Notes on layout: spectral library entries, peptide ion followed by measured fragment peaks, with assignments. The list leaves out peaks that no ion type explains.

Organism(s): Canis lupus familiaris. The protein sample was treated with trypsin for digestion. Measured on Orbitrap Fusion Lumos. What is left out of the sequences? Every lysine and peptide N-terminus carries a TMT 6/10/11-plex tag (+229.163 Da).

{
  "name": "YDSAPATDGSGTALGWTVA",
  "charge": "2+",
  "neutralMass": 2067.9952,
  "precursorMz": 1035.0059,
  "moz": [666.330, 834.420, 1050.494, 595.293, 230.170, 508.262, 159.091, 935.469, 638.336, 1107.515, 1352.621, 1194.543, 327.146, 1423.660, 648.320, 763.386, 173.128, 1334.613, 806.424, 385.173, 393.233, 216.112, 244.108, 1251.573, 345.156, 907.477, 917.459, 1536.734, 1324.626, 1405.661, 442.194, 201.124, 270.145, 217.083, 169.097],
  "relInt": [100, 52, 46, 34, 27, 27, 25, 22, 17, 14, 14, 13, 12, 11, 9, 8, 8, 8, 7, 7, 7, 7, 7, 6, 6, 5, 5, 5, 5, 4, 4, 4, 4, 3, 3],
  "annotation": ["b(4)", "b(6)", "b(8)", "b(3)", "whole tag", "b(2)", "Imm-W", "b(7)", "a(4)", "b(9)", "b(12)", "b(10)", "int(GWT-H2O)", "b(13)", "b(4)-H2O", "b(5)", "int(TV-CO)", "b(12)-H2O", "a(6)", "int(PATD)", "b(1)", "int(GW-CO)", "int(GW)", "b(11)", "int(GWT)", "a(7)", "b(7)-H2O", "b(14)", "a(12)", "b(13)-H2O", "int(PATDG)", "int(TV)", "int(PAT)", "int(TD)", "int(AP)"]
}
Confidence: 0.99